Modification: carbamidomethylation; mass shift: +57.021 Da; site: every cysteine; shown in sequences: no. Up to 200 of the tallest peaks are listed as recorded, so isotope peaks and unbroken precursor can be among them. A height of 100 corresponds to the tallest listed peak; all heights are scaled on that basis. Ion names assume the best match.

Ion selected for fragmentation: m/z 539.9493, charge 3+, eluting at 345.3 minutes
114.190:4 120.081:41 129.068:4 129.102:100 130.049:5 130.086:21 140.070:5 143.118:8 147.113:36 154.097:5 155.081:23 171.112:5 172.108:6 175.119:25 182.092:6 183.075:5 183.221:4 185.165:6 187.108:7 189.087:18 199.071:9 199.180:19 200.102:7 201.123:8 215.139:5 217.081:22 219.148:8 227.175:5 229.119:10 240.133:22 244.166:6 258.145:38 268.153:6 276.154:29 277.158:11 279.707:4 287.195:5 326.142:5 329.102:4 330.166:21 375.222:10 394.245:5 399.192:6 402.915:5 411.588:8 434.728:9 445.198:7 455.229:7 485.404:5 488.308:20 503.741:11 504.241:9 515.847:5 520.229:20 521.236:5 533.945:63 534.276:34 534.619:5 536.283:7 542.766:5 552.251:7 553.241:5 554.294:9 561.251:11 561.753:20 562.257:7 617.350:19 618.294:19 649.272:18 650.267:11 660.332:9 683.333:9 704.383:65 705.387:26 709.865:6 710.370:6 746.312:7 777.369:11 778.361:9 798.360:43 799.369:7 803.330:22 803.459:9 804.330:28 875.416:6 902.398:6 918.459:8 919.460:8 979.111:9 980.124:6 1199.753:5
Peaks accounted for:
  129.102 y1-H2O
  704.383 y6
  533.945 prec-H2O³⁺
  798.360 b8-NH3
  258.145 y2-H2O
  147.113 y1
  534.276 prec-H2O³⁺ M+1
  276.154 y2
  705.387 y6 M+1
  130.086 y1-NH3
  330.166 int SEL
  488.308 y4
  617.350 y5
  277.158 y2 M+1
  375.222 y3
  554.294 b6-NH3
  803.459 y7
  683.333 b7-NH3
  455.229 b5-NH3
  799.369 b8-NH3 M+1
  200.102 b2
  182.092 b2-H2O
  710.370 y13²⁺ M+1
  709.865 y13²⁺
  172.108 a2
  399.192 b8-H2O²⁺
  183.075 b2-NH3
  326.142 b4-H2O
Possible sequences:
* QAGSKVEDVSELVEK	99%
Modifications: none | Error: +0.2 ppm | Cleavages seen: 8 of 14 | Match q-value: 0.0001 | Measured neutral mass: 1616.826 Da | Stretches of unproven order: Q1-A2, G3-D8

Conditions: The sample was sourced from Trichoplax sp. H2. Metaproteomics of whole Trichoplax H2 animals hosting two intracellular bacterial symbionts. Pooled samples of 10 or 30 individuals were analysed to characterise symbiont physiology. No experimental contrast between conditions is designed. Proteolytic enzyme: trypsin. Acquisition details: instrument Q Exactive, fragmentation HCD.